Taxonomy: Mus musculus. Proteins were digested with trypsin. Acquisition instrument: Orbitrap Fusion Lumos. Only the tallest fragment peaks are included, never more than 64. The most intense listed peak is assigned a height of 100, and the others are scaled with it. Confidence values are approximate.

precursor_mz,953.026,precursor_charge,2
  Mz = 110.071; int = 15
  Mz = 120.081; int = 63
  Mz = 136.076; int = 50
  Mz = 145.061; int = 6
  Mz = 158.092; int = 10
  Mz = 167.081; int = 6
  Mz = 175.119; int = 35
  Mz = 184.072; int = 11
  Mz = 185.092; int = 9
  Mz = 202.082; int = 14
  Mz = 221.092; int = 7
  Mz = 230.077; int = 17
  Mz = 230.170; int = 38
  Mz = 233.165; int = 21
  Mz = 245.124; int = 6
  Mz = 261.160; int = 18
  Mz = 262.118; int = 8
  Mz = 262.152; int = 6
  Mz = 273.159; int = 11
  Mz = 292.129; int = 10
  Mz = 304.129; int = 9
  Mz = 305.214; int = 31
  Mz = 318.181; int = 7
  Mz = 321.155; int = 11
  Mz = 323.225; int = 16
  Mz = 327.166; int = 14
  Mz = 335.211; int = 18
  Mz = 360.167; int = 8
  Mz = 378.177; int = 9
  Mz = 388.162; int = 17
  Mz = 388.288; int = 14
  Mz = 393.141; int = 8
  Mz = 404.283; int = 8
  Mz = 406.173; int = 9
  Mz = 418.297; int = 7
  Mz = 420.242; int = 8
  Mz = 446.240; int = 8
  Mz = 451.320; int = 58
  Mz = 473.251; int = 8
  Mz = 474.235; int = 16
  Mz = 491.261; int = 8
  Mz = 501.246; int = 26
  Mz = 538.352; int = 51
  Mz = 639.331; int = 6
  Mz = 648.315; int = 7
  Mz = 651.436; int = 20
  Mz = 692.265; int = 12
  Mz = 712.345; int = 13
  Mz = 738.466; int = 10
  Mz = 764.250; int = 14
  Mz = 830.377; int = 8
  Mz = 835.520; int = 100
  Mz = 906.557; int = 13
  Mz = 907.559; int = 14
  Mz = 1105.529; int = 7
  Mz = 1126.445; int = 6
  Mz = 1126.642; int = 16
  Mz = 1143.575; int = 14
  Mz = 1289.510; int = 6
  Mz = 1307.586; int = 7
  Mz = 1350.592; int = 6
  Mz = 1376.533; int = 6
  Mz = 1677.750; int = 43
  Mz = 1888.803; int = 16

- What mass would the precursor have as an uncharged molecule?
  Neutral mass = 2 × (m/z − 1.00728) = 1904.037 Da.

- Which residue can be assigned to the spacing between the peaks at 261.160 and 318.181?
  The interval measures 57.021 and matches glycine (G), residue mass 57.021.

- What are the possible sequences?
  FLGSGGFIGYAPSLSK(tmtpro), probability 99%

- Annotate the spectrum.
  451.320	y1+
538.352	y2+
651.436	y3+
738.466	y4+
835.520	y5+
906.557	y6+
1126.642	y8+
261.160	b2+
318.181	b3+
501.246	b6-H2O+
648.315	b7-H2O+
233.165	a2+
145.061	internal GS
167.081	internal PS-H2O
184.072	internal GSG-H2O
185.092	internal PS
202.082	internal GSG
221.092	internal GY
262.118	internal GGF
292.129	internal GYA
120.081	imm F
136.076	imm Y
305.214	whole tag
907.559	y6+ isotope

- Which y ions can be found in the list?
  y1, y2, y3, y4, y5, y6 and y8.

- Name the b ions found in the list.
  b2 and b3.

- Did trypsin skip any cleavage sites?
  The peptide contains none.

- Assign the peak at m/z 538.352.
  The peak at m/z 538.352 belongs to y2+, i.e. the last 2 residues (SK), charge 1+.